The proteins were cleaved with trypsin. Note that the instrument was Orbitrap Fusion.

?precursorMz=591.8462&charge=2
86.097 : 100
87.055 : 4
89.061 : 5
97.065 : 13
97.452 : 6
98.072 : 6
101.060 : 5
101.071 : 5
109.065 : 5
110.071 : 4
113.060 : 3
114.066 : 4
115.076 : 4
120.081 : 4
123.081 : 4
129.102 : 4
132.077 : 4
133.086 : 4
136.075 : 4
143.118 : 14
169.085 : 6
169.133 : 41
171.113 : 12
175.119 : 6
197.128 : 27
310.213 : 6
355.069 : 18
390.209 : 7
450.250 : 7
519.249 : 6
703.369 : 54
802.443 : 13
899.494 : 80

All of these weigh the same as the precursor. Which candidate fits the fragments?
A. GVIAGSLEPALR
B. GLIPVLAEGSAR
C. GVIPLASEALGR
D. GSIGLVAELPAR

Candidate B. The counts of b and y ions that match are 1 for A, 8 for B, 2 for C and 1 for D.

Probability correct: 99%
Ion assignments: [(86.097, "imm. L/I"), (143.118, "a2"), (169.133, "internal PV-CO"), (171.113, "b2"), (175.119, "y1"), (197.128, "internal PV"), (310.213, "internal IPV"), (390.209, "y4"), (450.250, "y9(2+)"), (519.249, "y5"), (703.369, "y7"), (802.443, "y8"), (899.494, "y9")]